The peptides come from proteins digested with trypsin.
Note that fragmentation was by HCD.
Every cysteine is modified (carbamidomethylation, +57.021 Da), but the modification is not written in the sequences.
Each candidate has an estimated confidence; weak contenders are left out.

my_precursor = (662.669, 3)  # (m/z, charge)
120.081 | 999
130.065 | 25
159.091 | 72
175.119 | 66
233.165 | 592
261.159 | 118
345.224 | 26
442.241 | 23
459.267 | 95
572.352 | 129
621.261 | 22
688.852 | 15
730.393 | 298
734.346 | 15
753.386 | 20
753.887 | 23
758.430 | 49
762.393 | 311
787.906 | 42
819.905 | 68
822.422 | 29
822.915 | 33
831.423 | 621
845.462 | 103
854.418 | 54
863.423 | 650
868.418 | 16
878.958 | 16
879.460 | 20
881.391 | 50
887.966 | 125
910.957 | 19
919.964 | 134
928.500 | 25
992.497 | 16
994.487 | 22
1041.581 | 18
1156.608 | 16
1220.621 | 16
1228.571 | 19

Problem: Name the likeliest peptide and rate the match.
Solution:
1. FLSDFRDLM(ox)SWINGIR (99%)

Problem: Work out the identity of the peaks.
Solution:
175.12: y1+ +R
345.22: y3+ +GI
459.27: y4+ +N
572.35: y5+ +I
758.43: y6+ +W
845.46: y7+ +S
992.50: y8+ +M(ox)
688.85: y11++ +RDL
762.39: y12++ +F
819.91: y13++ +D
863.42: y14++ +S
919.96: y15++ +L
261.16: b2+ +FL
1228.57: b10+
442.24: y4-NH3+
928.50: y8-CH4SO+
1041.58: y9-CH4SO+
1156.61: y10-CH4SO+
730.39: y12-CH4SO++
753.39: y12-H2O++
753.89: y12-NH3++
787.91: y13-CH4SO++
831.42: y14-CH4SO++
854.42: y14-H2O++
887.97: y15-CH4SO++
910.96: y15-H2O++
233.17: a2+
120.08: immonium F
159.09: immonium W

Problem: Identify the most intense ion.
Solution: Assignment for m/z 120.081: immonium F, i.e. the immonium ion of phenylalanine.